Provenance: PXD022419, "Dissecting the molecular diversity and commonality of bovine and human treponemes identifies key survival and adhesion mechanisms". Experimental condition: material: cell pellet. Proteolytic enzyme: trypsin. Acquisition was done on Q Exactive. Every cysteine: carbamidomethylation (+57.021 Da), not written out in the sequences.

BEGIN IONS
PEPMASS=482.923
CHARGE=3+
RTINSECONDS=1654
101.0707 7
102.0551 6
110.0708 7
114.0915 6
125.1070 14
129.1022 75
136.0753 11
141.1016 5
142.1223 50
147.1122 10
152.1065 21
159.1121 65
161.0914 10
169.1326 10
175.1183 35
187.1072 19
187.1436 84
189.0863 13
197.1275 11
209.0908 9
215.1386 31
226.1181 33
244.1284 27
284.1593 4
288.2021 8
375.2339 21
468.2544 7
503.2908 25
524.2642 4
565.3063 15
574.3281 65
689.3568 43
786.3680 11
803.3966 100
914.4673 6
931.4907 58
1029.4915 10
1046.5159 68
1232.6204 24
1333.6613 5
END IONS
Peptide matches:
1. LTSVDKNDAQSIR: 99%
Modifications: none
Chemical formula: C59H103N19O23
Neutral mass: 1445.747 Da
Annotated peaks:
175.1183: y1+
288.2021: y2+
375.2339: y3+
503.2908: y4+
574.3281: y5+
689.3568: y6+
803.3966: y7+
931.4907: y8+
1046.5159: y9+
1232.6204: y11+
1333.6613: y12+
215.1386: b2+
786.3680: y7-NH3+
914.4673: y8-NH3+
1029.4915: y9-NH3+
197.1275: b2-H2O+
284.1593: b3-H2O+
187.1436: a2+
159.1121: int SV-CO
161.0914: int TS-CO
187.1072: int SV
189.0863: int TS
244.1284: int DK
101.0707: imm(Q)